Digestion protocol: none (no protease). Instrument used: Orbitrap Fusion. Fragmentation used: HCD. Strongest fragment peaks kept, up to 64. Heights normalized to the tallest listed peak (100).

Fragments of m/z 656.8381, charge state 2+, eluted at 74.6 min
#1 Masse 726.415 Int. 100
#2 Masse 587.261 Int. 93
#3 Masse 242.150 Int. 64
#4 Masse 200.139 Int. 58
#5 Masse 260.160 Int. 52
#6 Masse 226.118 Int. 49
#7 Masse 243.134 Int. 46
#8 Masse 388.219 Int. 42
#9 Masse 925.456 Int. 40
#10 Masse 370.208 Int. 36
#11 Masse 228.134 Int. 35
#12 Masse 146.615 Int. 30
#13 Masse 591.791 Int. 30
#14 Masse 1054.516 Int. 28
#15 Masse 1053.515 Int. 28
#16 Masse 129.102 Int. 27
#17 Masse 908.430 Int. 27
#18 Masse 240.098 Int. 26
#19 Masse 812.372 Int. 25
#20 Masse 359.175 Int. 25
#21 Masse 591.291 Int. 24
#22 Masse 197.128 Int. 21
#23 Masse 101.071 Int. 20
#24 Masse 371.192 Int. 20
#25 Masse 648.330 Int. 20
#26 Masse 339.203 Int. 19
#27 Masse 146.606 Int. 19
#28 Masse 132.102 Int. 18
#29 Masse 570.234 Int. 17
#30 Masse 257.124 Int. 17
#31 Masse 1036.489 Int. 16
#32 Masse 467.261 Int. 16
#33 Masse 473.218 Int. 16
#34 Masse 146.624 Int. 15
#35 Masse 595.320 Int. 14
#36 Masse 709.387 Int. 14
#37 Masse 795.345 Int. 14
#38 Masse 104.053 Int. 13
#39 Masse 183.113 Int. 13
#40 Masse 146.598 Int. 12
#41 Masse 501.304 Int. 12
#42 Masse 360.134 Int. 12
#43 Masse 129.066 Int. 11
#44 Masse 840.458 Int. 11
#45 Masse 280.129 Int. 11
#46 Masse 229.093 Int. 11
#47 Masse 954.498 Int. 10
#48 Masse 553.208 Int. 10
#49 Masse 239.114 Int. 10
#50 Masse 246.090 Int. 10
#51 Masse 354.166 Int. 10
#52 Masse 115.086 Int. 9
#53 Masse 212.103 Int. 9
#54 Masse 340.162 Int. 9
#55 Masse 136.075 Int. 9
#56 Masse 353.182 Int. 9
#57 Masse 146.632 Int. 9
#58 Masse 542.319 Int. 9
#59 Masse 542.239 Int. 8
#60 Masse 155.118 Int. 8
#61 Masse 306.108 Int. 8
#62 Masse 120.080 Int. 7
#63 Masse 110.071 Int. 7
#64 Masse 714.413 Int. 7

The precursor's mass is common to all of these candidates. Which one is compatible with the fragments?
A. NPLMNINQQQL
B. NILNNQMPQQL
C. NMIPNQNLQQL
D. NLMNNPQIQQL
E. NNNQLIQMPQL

NLMNNPQIQQL, choice D.

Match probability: 99%
Fragment ions:
imm(Q) 101.071
imm(M) 104.053
y1 132.102
a2 200.139
int NP 212.103
int PQ 226.118
b2 228.134
int NN 229.093
y2-H2O 242.150
y2-NH3 243.134
int MN 246.090
int QQ 257.124
y2 260.160
int PQI 339.203
int NPQ 340.162
b3 359.175
int MNN 360.134
y3-H2O 370.208
y3-NH3 371.192
y3 388.219
int PQIQ 467.261
b4 473.218
y4 501.304
b5-NH3 570.234
b5 587.261
int PQIQQ 595.320
p-NH3++ 648.330
y6-NH3 709.387
y6 726.415
b7-NH3 795.345
b7 812.372
y7 840.458
b8-NH3 908.430
b8 925.456
y8 954.498
b9-NH3 1036.489
b9 1053.515
b9 iso1 1054.516